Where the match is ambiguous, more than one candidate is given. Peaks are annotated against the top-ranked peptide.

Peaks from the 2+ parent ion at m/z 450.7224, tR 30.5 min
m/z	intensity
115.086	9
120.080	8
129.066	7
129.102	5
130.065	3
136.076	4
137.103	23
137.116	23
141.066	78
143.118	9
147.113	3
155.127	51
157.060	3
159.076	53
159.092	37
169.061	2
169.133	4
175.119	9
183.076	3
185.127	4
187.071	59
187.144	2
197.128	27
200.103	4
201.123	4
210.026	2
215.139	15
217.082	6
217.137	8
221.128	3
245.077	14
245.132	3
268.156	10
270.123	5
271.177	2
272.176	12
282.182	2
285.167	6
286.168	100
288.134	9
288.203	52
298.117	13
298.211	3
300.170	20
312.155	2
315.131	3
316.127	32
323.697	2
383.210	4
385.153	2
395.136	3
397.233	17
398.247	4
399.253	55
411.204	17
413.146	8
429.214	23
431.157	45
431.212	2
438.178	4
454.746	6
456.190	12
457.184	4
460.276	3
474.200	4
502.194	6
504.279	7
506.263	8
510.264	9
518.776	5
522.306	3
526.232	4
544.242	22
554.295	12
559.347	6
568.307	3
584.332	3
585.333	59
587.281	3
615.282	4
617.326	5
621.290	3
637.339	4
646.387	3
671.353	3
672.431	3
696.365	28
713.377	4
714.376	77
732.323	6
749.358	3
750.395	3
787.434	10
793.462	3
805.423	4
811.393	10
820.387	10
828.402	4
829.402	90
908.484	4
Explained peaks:
m/z 286.168: y2
m/z 829.402: y6
m/z 714.376: y5
m/z 585.333: y4
m/z 187.071: b2
m/z 399.253: y3
m/z 159.076: a2
m/z 155.127: y1
m/z 431.157: internal-DEW
m/z 159.092: imm. W
m/z 316.127: internal-EW
m/z 696.365: y5-H2O
m/z 429.214: internal-EWL
m/z 137.116: y1-H2O
m/z 544.242: internal-DEWL
m/z 300.170: internal-WL
m/z 411.204: internal-EWL-H2O
m/z 245.077: internal-DE
m/z 298.117: internal-EW-H2O
m/z 272.176: internal-WL-CO
m/z 268.156: y2-H2O
m/z 811.393: y6-H2O
m/z 288.134: internal-EW-CO
m/z 217.137: internal-LM-CO
m/z 413.146: internal-DEW-H2O
m/z 502.194: b4
m/z 217.082: internal-DE-CO
m/z 474.200: a4
m/z 615.282: b5
m/z 245.132: internal-LM
m/z 568.307: y4-NH3
m/z 587.281: a5
m/z 431.212: internal-WLM
m/z 169.061: b2-H2O
Likeliest peptide: ADEWLMK[+8.0142]
Reliability: near certain, 99%
PTMs: a heavy SILAC label on K7
Chemical formula: C34[13C]6H61N7[15N]2O12S
Calculated mass: 899.4302 Da
Precursor error: +0.0 ppm
Explained intensity: 65%
Bond coverage: 6 of 6
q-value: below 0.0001
Observed mass: 899.430 Da

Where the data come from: The sample derives from Homo sapiens. Recorded for this sample: strain: PC-3; material: cells; extract: streptavidin pull-down of APEX-biotinylated proteins; silac mix: light empty-vector APEX control and heavy APEX-G3BP1. The digest was prepared with trypsin. Precursors were fragmented using HCD; instrument: Orbitrap Fusion Lumos.